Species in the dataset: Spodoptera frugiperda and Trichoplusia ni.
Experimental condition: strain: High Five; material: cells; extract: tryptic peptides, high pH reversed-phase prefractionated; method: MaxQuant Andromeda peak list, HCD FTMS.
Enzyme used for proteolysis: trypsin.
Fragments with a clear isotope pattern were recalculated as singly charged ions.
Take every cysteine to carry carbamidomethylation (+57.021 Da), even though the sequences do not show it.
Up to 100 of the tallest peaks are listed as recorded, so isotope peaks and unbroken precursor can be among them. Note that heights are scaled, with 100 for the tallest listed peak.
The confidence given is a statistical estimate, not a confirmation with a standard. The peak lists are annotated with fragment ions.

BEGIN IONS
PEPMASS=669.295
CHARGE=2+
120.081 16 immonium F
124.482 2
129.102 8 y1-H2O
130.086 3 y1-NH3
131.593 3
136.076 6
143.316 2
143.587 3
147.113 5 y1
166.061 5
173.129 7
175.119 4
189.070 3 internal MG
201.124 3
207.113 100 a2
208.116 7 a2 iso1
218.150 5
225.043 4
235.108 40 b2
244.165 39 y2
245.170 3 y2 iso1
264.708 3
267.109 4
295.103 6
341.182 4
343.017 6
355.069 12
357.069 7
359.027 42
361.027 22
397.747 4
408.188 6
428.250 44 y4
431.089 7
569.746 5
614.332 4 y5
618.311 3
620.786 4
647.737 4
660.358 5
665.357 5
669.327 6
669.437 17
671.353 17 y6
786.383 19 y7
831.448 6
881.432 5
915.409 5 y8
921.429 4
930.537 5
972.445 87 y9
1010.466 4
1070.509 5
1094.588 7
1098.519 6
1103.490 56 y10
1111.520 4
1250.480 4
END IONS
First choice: SFMGEDGWPSPK, 99%
PTMs: none
Chemical formula: C60H84N14O19S
Share of listed intensity explained: 63%
Taxon: Trichoplusia ni
Precursor neutral mass: 1336.575 Da
Residues whose order the peaks leave open: S1-F2, P9-S10